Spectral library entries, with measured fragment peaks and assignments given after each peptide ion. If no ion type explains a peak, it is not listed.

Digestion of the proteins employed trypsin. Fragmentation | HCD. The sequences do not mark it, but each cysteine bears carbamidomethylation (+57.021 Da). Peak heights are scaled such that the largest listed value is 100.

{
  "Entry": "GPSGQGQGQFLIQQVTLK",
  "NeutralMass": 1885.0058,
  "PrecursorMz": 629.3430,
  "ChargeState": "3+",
  "mass": [120.08, 829.52, 716.43, 214.12, 129.10, 147.11, 260.20, 797.35, 699.41, 130.09, 361.24, 944.43, 460.31, 942.60, 926.41, 243.11, 155.08, 779.34, 588.37, 427.19, 101.07, 242.11, 314.15, 127.09, 571.35, 370.21],
  "relInt": [100, 53, 50, 42, 39, 37, 24, 23, 22, 19, 19, 18, 17, 16, 15, 15, 15, 15, 14, 13, 8, 8, 7, 7, 6, 6],
  "label": ["immonium F", "y7", "y6", "a3", "y1-18", "y1", "y2", "b9", "y6-17", "y1-17", "y3", "b10", "y4", "y8", "b10-18", "int(GQG)", "b2", "b9-18", "y5", "b5", "immonium Q", "b3", "int(QGQ)", "a2", "y5-17", "int(IQQ)"]
}
Match probability: 0.99

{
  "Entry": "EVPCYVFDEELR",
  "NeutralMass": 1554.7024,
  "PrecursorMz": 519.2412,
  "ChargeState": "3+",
  "mass": [136.08, 120.08, 175.12, 808.38, 201.12, 661.31, 288.20, 546.29, 421.16, 102.06, 158.09, 1070.52, 417.25, 271.18],
  "relInt": [100, 75, 55, 31, 30, 29, 22, 21, 19, 9, 9, 8, 7, 5],
  "label": ["immonium Y", "immonium F", "y1", "y6", "a2", "y5", "y2", "y4", "int(PCY)", "a1", "y1-17", "y8", "y3", "y2-17"]
}
Match probability: 0.99

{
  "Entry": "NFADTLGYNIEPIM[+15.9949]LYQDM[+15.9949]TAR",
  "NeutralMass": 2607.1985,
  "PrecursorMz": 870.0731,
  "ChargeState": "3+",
  "mass": [900.39, 234.12, 1306.64, 136.08, 120.08, 358.18, 183.15, 836.39, 737.32, 673.32, 262.12, 1370.64, 1013.47, 333.16, 175.12, 215.14, 335.14, 211.14, 685.83, 347.20, 228.13, 494.24, 609.27, 653.82, 278.11, 1160.50, 243.13, 187.14, 1096.51, 702.31, 882.40],
  "relInt": [100, 95, 74, 72, 68, 62, 60, 54, 46, 43, 41, 40, 39, 37, 23, 22, 20, 20, 19, 18, 18, 18, 17, 17, 17, 16, 14, 14, 14, 14, 13],
  "label": ["y7", "a2", "y11-64", "immonium Y", "immonium F", "int(PIM[+15.9949])", "int(PI-28)", "y7-64", "y6", "y6-64", "b2", "y11", "y8", "b3", "y1", "int(TL)", "int(GYN)", "int(PI)", "y11(2+)", "y3", "int(NI)", "y4", "y5", "y11-64(2+)", "int(YN)", "y9", "int(IE)", "int(TL-28)", "y9-64", "b7-17", "b8"]
}
Match probability: 0.99

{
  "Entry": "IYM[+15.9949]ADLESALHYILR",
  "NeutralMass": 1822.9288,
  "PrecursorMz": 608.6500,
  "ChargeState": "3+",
  "mass": [136.08, 249.16, 972.57, 701.41, 1101.60, 110.07, 564.35, 175.12, 885.53, 277.15, 334.11, 300.16, 401.29, 1214.70, 814.49, 1400.76, 486.79, 288.20],
  "relInt": [100, 44, 44, 37, 33, 29, 26, 25, 19, 19, 11, 11, 10, 9, 9, 8, 7, 7],
  "label": ["immonium Y", "a2", "y8", "y5", "y9", "immonium H", "y4", "y1", "y7", "b2", "int(M[+15.9949]AD)", "int(ADL)", "y3", "y10", "y6", "y12", "y8(2+)", "y2"]
}
Match probability: 0.99